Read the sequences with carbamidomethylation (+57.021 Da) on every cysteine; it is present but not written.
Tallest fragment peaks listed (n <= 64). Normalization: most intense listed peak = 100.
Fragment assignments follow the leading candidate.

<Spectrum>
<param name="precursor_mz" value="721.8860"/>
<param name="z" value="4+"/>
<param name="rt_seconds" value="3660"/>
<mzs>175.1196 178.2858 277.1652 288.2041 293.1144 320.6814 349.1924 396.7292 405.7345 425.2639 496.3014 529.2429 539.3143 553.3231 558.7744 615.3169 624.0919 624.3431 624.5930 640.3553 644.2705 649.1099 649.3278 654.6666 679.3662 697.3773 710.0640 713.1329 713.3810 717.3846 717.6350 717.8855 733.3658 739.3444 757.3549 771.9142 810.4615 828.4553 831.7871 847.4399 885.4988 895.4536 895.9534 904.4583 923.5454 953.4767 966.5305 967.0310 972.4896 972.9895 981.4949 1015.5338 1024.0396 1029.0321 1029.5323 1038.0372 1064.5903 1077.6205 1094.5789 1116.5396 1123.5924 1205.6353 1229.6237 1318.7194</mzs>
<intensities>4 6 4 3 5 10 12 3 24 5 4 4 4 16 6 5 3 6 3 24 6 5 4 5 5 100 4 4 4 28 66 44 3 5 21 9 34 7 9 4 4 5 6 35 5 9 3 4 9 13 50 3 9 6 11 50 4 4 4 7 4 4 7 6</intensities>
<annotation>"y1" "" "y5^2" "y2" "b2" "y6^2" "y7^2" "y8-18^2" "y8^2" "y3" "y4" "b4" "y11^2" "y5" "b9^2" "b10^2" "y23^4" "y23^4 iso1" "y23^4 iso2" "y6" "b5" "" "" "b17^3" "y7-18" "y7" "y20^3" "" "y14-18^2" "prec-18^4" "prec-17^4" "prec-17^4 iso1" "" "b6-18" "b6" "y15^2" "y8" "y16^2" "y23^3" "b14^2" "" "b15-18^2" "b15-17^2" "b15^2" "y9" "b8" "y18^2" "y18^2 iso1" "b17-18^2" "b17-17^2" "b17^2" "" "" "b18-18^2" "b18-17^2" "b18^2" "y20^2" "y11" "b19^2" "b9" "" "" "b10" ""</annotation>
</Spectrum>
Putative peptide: EYVHDIPVYLIVHDNPGLLGSGAHLR
Certainty: almost certain
Competing matches: none
Modifications: none | Molecular formula: C132H202N36O37 | Calculated mass: 2883.5032 Da | Share of listed intensity explained: 93% | Backbone bonds with an ion: 20 of 25 | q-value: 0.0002 | From protein: Glucokinase (glk, P0A6V9) | Protein's organism: Escherichia coli | Residues the ladder does not order: E1-Y2, P7-V8, V12-D14, P16-G17

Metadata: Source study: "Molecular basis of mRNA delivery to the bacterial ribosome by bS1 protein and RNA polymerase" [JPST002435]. The sample under study is from Escherichia coli. Recorded for this sample: fraction: peptide SEC fraction 7. Protein cleavage by trypsin. These are HCD spectra acquired on Orbitrap Fusion Lumos.